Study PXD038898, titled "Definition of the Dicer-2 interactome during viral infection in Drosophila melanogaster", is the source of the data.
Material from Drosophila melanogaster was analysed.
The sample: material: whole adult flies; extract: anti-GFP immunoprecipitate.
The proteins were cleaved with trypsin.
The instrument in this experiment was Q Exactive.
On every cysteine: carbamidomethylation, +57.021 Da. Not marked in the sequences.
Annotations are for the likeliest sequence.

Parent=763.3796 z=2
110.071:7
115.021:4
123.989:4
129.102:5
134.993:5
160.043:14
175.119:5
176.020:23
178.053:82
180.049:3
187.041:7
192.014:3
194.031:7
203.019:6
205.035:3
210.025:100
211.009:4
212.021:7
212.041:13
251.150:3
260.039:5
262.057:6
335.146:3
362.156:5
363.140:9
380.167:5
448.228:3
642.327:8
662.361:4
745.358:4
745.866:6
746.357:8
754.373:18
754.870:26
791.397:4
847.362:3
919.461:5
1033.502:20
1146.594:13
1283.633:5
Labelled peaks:
y1: 175.119
y5: 662.361
y6: 791.397
y7: 919.461
y8: 1033.502
y9: 1146.594
y10²⁺: 642.327
b3: 380.167
b3-H2O: 362.156
b3-NH3: 363.140
b7-NH3: 847.362
p-H2O²⁺: 754.373
p-NH3²⁺: 754.870
immonium H: 110.071
Hits:
1. QNHLNQEWSTLR (0.99)
Elemental formula: C65H100N22O21
Precursor error: +0.9 ppm
Intensity explained: 28%
Backbone bonds with an ion: 7 of 11
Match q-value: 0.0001
Measured neutral mass: 1524.745 Da